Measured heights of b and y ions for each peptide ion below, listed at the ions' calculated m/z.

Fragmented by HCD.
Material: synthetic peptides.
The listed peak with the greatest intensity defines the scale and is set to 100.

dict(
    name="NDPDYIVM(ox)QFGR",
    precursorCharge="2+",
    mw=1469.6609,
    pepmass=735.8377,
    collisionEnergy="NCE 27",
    ions={175.119: (3, "y(1)"), 230.077: (18, "b(2)"), 232.140: (9, "y(2)"), 327.130: (3, "b(3)"), 379.209: (7, "y(3)"), 442.157: (3, "b(4)"), 507.267: (9, "y(4)"), 515.263: (3, "y(8)(2+)"), 605.220: (9, "b(5)"), 621.303: (100, "y(10)(2+)"), 654.303: (24, "y(5)"), 678.816: (3, "y(11)(2+)"), 718.304: (8, "b(6)"), 753.371: (45, "y(6)"), 817.373: (3, "b(7)"), 866.455: (28, "y(7)"), 1029.519: (15, "y(8)"), 1144.546: (9, "y(9)"), 1241.598: (20, "y(10)")}
)

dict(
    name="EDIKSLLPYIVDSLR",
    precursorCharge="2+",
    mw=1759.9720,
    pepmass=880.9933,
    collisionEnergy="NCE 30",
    ions={175.119: (5, "y(1)"), 245.077: (14, "b(2)"), 358.161: (7, "b(3)"), 375.235: (10, "y(3)"), 486.256: (2, "b(4)"), 573.288: (4, "b(5)"), 686.372: (8, "b(6)"), 702.414: (15, "y(6)"), 758.958: (4, "y(13)(2+)"), 799.456: (17, "b(7)"), 962.531: (100, "y(8)"), 1075.615: (27, "y(9)"), 1188.699: (16, "y(10)"), 1275.731: (37, "y(11)"), 1403.826: (4, "y(12)")}
)

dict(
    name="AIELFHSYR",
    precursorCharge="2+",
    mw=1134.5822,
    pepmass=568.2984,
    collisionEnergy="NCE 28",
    ions={175.119: (12, "y(1)"), 185.128: (56, "b(2)"), 281.640: (8, "y(4)(2+)"), 314.171: (54, "b(3)"), 338.182: (6, "y(2)"), 355.174: (12, "y(5)(2+)"), 411.716: (23, "y(6)(2+)"), 425.214: (25, "y(3)"), 427.255: (21, "b(4)"), 476.238: (71, "y(7)(2+)"), 481.243: (2, "b(8)(2+)"), 532.780: (23, "y(8)(2+)"), 562.273: (62, "y(4)"), 709.342: (79, "y(5)"), 711.382: (8, "b(6)"), 822.426: (50, "y(6)"), 951.468: (100, "y(7)")}
)

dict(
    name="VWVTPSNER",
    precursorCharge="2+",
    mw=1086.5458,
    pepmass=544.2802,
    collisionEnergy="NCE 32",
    ions={175.119: (7, "y(1)"), 286.155: (73, "b(2)"), 301.648: (6, "y(5)(2+)"), 352.172: (3, "y(6)(2+)"), 385.223: (7, "b(3)"), 505.237: (3, "y(4)"), 602.289: (57, "y(5)"), 703.337: (61, "y(6)"), 784.399: (5, "b(7)"), 802.405: (100, "y(7)"), 988.485: (5, "y(8)")}
)

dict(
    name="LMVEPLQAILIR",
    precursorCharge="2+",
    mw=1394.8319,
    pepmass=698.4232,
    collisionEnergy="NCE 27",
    ions={175.119: (5, "y(1)"), 245.132: (47, "b(2)"), 288.203: (3, "y(2)"), 344.200: (18, "b(3)"), 401.287: (5, "y(3)"), 462.305: (41, "y(8)(2+)"), 473.243: (14, "b(4)"), 514.371: (3, "y(4)"), 526.827: (3, "y(9)(2+)"), 576.361: (3, "y(10)(2+)"), 585.408: (9, "y(5)"), 713.467: (8, "y(6)"), 826.551: (5, "y(7)"), 923.604: (100, "y(8)"), 1052.646: (31, "y(9)"), 1151.715: (29, "y(10)")}
)

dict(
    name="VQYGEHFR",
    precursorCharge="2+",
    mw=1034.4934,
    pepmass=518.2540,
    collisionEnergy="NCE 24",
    ions={175.119: (2, "y(1)"), 228.134: (47, "b(2)"), 322.187: (3, "y(2)"), 391.198: (4, "b(3)"), 404.690: (17, "y(6)(2+)"), 459.246: (6, "y(3)"), 468.720: (18, "y(7)(2+)"), 588.289: (2, "y(4)"), 645.310: (23, "y(5)"), 714.321: (2, "b(6)"), 808.374: (100, "y(6)"), 936.432: (4, "y(7)")}
)

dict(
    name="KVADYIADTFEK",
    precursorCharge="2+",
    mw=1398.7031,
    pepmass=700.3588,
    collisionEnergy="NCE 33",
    ions={147.113: (22, "y(1)"), 228.171: (16, "b(2)"), 276.155: (19, "y(2)"), 299.208: (8, "b(3)"), 414.235: (20, "b(4)"), 423.224: (16, "y(3)"), 489.251: (3, "b(9)(2+)"), 524.271: (44, "y(4)"), 577.298: (8, "b(5)"), 639.298: (19, "y(5)"), 690.382: (11, "b(6)"), 710.336: (39, "y(6)"), 761.419: (5, "b(7)"), 823.420: (23, "y(7)"), 876.446: (12, "b(8)"), 977.494: (9, "b(9)"), 986.483: (36, "y(8)"), 1101.510: (25, "y(9)"), 1124.562: (8, "b(10)"), 1172.547: (100, "y(10)"), 1253.605: (8, "b(11)"), 1271.615: (31, "y(11)")}
)

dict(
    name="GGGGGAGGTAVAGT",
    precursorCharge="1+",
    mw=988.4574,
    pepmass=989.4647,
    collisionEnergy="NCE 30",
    ions={177.087: (3, "y(2)"), 229.093: (6, "b(4)"), 248.124: (3, "y(3)"), 286.115: (13, "b(5)"), 347.193: (13, "y(4)"), 357.152: (61, "b(6)"), 414.173: (23, "b(7)"), 418.230: (3, "y(5)"), 471.195: (19, "b(8)"), 519.277: (6, "y(6)"), 572.242: (35, "b(9)"), 576.299: (6, "y(7)"), 633.320: (13, "y(8)"), 643.279: (97, "b(10)"), 704.357: (3, "y(9)"), 742.348: (100, "b(11)"), 761.379: (3, "y(10)"), 813.385: (58, "b(12)"), 870.406: (16, "b(13)"), 875.422: (3, "y(12)")}
)

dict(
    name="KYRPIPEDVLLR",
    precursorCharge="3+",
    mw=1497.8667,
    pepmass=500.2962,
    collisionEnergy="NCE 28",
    ions={175.119: (9, "y(1)"), 250.681: (2, "y(4)(2+)"), 273.163: (1, "b(4)(2+)"), 288.203: (11, "y(2)"), 308.195: (1, "y(5)(2+)"), 329.705: (17, "b(5)(2+)"), 378.232: (14, "b(6)(2+)"), 401.287: (34, "y(3)"), 421.243: (83, "y(7)(2+)"), 442.753: (17, "b(7)(2+)"), 448.267: (2, "b(3)"), 545.319: (1, "b(4)"), 549.801: (8, "b(9)(2+)"), 604.362: (15, "y(10)(2+)"), 606.343: (4, "b(10)(2+)"), 615.382: (49, "y(5)"), 658.404: (38, "b(5)"), 662.885: (1, "b(11)(2+)"), 685.893: (100, "y(11)(2+)"), 744.425: (27, "y(6)"), 841.478: (40, "y(7)"), 884.499: (2, "b(7)"), 999.526: (5, "b(8)"), 1051.615: (2, "y(9)"), 1098.594: (1, "b(9)")}
)

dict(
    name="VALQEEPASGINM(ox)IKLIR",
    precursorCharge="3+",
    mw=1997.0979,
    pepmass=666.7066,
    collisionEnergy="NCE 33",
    ions={171.113: (30, "b(2)"), 175.119: (16, "y(1)"), 284.197: (9, "b(3)"), 288.203: (7, "y(2)"), 401.287: (13, "y(3)"), 412.255: (3, "b(4)"), 452.276: (4, "y(7)(2+)"), 508.818: (2, "y(8)(2+)"), 529.382: (11, "y(4)"), 537.329: (8, "y(9)(2+)"), 541.298: (3, "b(5)"), 580.845: (25, "y(10)(2+)"), 616.363: (10, "y(11)(2+)"), 642.466: (6, "y(5)"), 664.890: (100, "y(12)(2+)"), 670.341: (2, "b(6)"), 729.411: (10, "y(13)(2+)"), 789.502: (4, "y(6)"), 793.932: (15, "y(14)(2+)"), 857.961: (5, "y(15)(2+)"), 903.544: (14, "y(7)"), 914.503: (3, "y(16)(2+)"), 1016.628: (3, "y(8)"), 1073.650: (9, "y(9)"), 1160.682: (11, "y(10)"), 1231.719: (5, "y(11)"), 1328.772: (11, "y(12)")}
)

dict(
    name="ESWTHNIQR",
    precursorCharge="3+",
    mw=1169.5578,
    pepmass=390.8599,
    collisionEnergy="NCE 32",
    ions={175.119: (24, "y(1)"), 303.178: (29, "y(2)"), 334.185: (76, "y(5)(2+)"), 384.709: (53, "y(6)(2+)"), 416.262: (26, "y(3)"), 477.749: (8, "y(7)(2+)"), 521.265: (4, "y(8)(2+)"), 530.305: (100, "y(4)"), 667.363: (31, "y(5)"), 768.411: (20, "y(6)")}
)